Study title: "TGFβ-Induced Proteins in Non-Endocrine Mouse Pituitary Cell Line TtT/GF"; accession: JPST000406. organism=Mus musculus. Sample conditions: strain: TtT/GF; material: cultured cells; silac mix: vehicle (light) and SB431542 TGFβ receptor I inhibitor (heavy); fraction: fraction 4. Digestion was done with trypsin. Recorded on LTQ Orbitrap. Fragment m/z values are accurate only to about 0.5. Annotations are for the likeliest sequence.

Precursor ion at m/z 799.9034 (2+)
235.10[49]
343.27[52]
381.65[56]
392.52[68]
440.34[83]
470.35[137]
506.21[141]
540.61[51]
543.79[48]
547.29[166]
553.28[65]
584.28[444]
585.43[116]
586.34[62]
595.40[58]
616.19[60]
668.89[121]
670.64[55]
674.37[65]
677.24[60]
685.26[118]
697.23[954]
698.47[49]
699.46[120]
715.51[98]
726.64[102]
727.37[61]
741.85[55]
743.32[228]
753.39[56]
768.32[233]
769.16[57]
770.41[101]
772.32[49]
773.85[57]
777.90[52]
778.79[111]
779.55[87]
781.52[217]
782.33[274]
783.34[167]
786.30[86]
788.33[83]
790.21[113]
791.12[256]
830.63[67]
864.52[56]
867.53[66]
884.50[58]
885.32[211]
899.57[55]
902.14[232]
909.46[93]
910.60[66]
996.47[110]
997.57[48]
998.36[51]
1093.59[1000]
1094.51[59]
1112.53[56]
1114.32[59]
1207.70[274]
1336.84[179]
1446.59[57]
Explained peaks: 235.10 is a2, 470.35 is y3, 506.21 is b4, 547.29 is y9++, 584.28 is y4, 668.89 is y11++, 697.23 is y5, 786.30 is b7-NH3, 791.12 is p-H2O++, 884.50 is b8-H2O, 885.32 is b8-NH3, 909.46 is y7, 910.60 is y7 isotope, 996.47 is y8, 1093.59 is y9, 1094.51 is y9 isotope, 1112.53 is b10-NH3, 1207.70 is y10, 1336.84 is y11
Call: YVENPSLVLNC(+57.02)ER(+6.02) (confidence 99%)
Molecular formula: C62[13C]6H109N19O23S | Theoretical neutral mass: 1597.7866 Da | Explained intensity: 52% | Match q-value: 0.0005 | Protein: Nuclear pore complex protein Nup155 (Nup155, Q99P88) | Residues: 1334-1346 | Observed mass: 1597.792 Da